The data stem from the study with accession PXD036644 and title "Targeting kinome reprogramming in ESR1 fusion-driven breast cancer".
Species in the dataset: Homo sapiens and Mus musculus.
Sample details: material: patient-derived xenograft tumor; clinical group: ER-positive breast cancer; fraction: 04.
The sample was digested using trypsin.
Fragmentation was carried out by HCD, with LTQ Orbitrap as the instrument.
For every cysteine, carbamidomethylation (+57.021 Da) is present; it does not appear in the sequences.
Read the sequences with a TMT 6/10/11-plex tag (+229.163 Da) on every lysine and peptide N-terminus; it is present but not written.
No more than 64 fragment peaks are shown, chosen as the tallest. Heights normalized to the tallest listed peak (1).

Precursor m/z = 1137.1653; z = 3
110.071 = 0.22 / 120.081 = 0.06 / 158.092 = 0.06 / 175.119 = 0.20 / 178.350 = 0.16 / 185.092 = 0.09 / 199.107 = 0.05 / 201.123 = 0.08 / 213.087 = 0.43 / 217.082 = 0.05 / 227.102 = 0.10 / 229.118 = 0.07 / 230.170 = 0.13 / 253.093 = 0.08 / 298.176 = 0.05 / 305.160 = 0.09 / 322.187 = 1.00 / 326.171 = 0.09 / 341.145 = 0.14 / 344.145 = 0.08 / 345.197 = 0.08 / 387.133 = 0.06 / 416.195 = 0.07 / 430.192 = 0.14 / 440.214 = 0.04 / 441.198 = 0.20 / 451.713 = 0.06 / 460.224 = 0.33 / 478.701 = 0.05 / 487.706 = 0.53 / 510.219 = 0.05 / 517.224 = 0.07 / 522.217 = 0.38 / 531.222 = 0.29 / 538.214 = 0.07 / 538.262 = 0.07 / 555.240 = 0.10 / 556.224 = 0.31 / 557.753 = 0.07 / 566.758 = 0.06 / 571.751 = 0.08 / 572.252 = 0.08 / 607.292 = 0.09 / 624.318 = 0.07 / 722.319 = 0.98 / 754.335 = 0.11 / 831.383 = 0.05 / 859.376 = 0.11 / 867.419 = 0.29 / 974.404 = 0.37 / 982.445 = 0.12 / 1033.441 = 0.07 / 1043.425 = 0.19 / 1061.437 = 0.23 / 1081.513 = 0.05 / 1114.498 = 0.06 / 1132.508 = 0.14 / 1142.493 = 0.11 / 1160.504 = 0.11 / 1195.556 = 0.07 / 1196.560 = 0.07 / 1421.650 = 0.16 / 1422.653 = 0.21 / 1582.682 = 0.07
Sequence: DDFDHDSVPDIDDICPENVDISETDFR, 99%
PTMs: only the fixed ones | Chemical formula: C141[13C]4H214N35[15N]O57S | Calculated monoisotopic mass: 3408.4779 Da | Cleavages seen: 17 of 26 | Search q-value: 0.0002 | Protein: Thrombospondin-1 (THBS1, P07996) | Position in protein: 932-958 | Protein's organism: Homo sapiens | Precursor neutral mass: 3408.474 Da
Assigned peaks: 110.07 Imm-H, 120.08 Imm-F, 158.09 y1-NH3, 175.12 y1, 185.09 int. PD-CO, 199.11 int. PE-CO, 201.12 int. IS, 213.09 int. PD, 217.08 int. SE, 227.10 int. PE, 229.12 int. DI, 230.17 cleaved tag, 253.09 int. DH, 305.16 y2-NH3, 322.19 y2, 326.17 int. PDI, 341.15 int. PEN, 344.15 int. DID, 345.20 b1, 387.13 int. CPE, 430.19 b5 2+, 440.21 int. PENV, 441.20 int. PDID, 460.22 b2, 478.70 b6-H2O 2+, 487.71 b6 2+, 522.22 b7-H2O 2+, 531.22 b7 2+, 538.26 y4, 555.24 int. PENVD, 556.22 int. PDIDD, 571.75 b8-H2O 2+, 572.25 b8-H2O 2+ iso1, 607.29 b3, 722.32 b4, 754.34 y6, 831.38 a5, 859.38 b5, 867.42 y7, 974.40 b6, 982.45 y8, 1033.44 a7, 1043.43 b7-H2O, 1061.44 b7, 1081.51 y9, 1132.51 a8, 1142.49 b8-H2O, 1160.50 b8, 1195.56 y10, 1196.56 y10 iso1, 1421.65 y12, 1422.65 y12 iso1, 1582.68 b12-H2O